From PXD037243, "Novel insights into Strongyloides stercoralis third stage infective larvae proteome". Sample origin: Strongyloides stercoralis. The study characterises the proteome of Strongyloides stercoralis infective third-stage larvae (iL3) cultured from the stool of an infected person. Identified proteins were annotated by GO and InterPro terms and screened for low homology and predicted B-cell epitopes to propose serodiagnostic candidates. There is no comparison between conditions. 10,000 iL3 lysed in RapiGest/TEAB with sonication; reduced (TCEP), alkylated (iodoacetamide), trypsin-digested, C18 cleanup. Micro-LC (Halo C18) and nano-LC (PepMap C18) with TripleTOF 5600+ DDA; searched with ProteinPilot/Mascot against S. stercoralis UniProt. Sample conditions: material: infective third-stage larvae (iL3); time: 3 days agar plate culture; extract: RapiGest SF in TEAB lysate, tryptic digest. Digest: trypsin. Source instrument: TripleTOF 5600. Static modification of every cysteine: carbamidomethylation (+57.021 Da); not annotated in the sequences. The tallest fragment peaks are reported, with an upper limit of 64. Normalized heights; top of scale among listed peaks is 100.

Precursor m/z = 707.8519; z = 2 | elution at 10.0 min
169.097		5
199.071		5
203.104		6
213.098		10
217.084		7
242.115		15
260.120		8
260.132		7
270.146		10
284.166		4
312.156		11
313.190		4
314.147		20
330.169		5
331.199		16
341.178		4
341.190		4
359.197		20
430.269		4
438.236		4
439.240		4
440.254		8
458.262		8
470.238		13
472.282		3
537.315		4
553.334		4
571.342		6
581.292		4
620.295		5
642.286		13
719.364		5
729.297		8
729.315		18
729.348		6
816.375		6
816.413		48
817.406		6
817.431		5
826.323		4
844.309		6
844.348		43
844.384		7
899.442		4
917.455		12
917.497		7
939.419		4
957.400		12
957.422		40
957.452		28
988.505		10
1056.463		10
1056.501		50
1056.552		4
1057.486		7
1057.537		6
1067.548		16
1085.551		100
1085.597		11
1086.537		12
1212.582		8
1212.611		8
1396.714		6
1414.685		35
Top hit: ESIPATPVADEASK (confidence 90%)
PTMs: none | Calculated mass: 1413.6987 Da | Precursor mass error: -6.7 ppm | Bonds covered: 6 of 13 | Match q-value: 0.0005 | Neutral mass: 1413.689 Da
Marked peaks:
  199.071 b2-18
  217.084 b2
  270.146 PAT internal
  312.156 b3-18
  330.169 b3
  620.295 y6
  719.364 y7
  816.413 y8
  988.505 y10
  1067.548 y11-18
  1085.551 y11